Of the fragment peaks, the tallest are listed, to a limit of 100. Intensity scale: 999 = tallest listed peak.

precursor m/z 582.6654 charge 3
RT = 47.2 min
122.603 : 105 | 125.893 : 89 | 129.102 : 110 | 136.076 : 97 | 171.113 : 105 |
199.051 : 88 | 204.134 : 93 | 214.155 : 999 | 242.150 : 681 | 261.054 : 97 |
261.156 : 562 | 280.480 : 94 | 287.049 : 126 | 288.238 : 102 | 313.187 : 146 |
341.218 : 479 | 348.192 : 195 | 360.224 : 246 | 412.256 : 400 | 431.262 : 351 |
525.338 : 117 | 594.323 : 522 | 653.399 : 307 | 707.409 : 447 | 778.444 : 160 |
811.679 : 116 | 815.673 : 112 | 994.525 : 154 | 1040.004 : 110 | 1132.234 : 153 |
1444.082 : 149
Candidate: (+57.02)-ALVALGAVDTALYAVGGK (0.75)
Neutral mass: 1744.974 Da
Matched peaks:
y2 204.134
y3 261.156
y4 360.224
y5 431.262
y6 594.323
y7 707.409
y8 778.444
y10 994.525
b2 242.150
b3 341.218
b4 412.256
b5 525.338
b7 653.399
y1-H2O 129.102
a2 214.155
internal-VA 171.113
internal-ALGA 313.187
internal-ALY 348.192
imm Y 136.076

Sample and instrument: The digesting enzyme was trypsin. The instrument used was Q Exactive.